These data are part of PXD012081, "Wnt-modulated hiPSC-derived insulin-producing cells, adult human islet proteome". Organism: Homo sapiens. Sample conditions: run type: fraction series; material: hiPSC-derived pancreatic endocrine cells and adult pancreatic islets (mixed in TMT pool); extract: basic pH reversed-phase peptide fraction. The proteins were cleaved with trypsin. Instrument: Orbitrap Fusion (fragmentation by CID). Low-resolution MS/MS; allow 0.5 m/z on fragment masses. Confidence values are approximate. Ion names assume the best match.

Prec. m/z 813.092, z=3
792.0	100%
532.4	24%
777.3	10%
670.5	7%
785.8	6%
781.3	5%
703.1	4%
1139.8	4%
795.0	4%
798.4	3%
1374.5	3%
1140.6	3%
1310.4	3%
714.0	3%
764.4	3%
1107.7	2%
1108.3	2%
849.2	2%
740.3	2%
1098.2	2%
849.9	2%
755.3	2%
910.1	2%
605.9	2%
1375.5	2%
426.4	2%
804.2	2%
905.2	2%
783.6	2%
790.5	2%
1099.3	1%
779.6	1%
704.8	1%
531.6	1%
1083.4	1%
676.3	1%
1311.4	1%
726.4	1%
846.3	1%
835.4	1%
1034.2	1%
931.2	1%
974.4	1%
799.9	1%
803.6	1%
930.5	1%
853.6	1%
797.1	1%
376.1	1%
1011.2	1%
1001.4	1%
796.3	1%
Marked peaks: 740.3: y6 | 1098.2: y10 | 1374.5: y12 | 532.4: b5^2+ | 670.5: b7^2+ | 714.0: b8^2+ | 764.4: b9^2+ | 849.2: b11^2+ | 1099.3: y10 M+1 | 1375.5: y12 M+1
Candidate: (tmt)-YK(tmt)TPDFESTGLYSAM(ox)PR - 0.90
Monoisotopic mass: 2436.2401 Da | From protein: Glycine amidinotransferase, mitochondrial (GATM, P50440) | Taxon: Homo sapiens | Measured neutral mass: 2436.254 Da | Order taken from the database: Y1-D5, F6-E7, G10-L11, Y12-R17